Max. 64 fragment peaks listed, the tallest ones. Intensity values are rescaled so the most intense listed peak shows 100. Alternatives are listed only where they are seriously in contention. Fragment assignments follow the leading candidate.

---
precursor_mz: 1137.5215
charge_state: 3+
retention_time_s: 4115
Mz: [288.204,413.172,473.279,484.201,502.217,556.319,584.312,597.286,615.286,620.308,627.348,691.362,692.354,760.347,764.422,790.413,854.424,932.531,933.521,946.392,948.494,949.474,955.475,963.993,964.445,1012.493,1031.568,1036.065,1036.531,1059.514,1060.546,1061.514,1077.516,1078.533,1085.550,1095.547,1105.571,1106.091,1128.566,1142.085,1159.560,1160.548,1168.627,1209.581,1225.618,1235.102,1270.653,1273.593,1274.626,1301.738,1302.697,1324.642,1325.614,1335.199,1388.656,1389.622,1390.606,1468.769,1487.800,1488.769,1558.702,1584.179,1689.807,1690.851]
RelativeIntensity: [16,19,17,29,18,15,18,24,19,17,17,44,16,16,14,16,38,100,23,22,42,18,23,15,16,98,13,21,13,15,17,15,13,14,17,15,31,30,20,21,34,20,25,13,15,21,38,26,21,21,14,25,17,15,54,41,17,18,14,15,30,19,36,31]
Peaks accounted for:
| m/z | ion |
|---|---|
| 288.20 | y2 |
| 473.28 | y4 |
| 620.31 | y5 |
| 691.36 | y6 |
| 854.42 | y7 |
| 955.48 | y8 |
| 1012.49 | y9 |
| 1159.56 | y10 |
| 1273.59 | y11 |
| 1558.70 | y14 |
| 502.22 | b5 |
| 615.29 | b6 |
| 964.45 | b9 |
| 1077.52 | b10 |
| 556.32 | y5-CH4SO |
| 948.49 | y9-CH4SO |
| 1324.64 | y12-CH4SO |
| 1389.62 | y25-H2O 2+ |
| 413.17 | b4-H2O |
| 484.20 | b5-H2O |
| 597.29 | b6-H2O |
| 760.35 | b7-H2O |
| 1059.51 | b10-H2O |
| 1160.55 | b11-CH4SO |
Rank 1: EDSVALYDAIM(ox)NAGQEEGIDNFGTYAM(ox)NALR, probability 90%
Formula: C144H220N38O54S2
Calculated monoisotopic mass: 3409.5079 Da
Cleavages seen: 14 of 30
Protein: Dimethylglycine dehydrogenase, mitochondrial (DMGDH, Q9UI17)
Location: 689-719

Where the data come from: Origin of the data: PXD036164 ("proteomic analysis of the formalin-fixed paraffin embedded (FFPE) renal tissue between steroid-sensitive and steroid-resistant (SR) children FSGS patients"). This sample is of Homo sapiens origin. The sample was digested using trypsin. The peptide ions were fragmented by HCD; the mass spectrometer was Q Exactive HF.